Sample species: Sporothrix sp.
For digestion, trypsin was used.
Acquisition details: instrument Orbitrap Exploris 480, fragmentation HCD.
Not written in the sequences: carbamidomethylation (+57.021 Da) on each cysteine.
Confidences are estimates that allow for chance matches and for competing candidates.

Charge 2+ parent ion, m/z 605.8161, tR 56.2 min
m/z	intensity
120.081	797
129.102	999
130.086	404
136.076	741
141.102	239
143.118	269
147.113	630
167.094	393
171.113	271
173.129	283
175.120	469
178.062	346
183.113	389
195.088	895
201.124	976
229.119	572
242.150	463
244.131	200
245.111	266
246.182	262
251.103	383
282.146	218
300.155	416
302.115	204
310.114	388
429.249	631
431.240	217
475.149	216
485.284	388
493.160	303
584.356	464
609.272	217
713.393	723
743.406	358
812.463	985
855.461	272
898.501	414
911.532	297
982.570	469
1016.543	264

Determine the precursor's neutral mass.
1209.618 Da [(m/z − 1.00728) × 2].

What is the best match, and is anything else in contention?
GHDWIINEVK
Assignment confidence: 0.99
Lower-ranked matches: none in contention

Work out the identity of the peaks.
y1-H2O: 129.102
b2: 195.088
y1: 147.113
y1-NH3: 130.086
a2: 167.094
b3: 310.114
y8: 1016.543
y2: 246.182
Probably mixed in: EVAVVEVPNVR, 2+, precursor 605.84. Ions: y1 175.120, b2 229.119, b3 300.155, y4 485.284, y5 584.356, y6 713.393, y7 812.463, y8 911.532, y9 982.570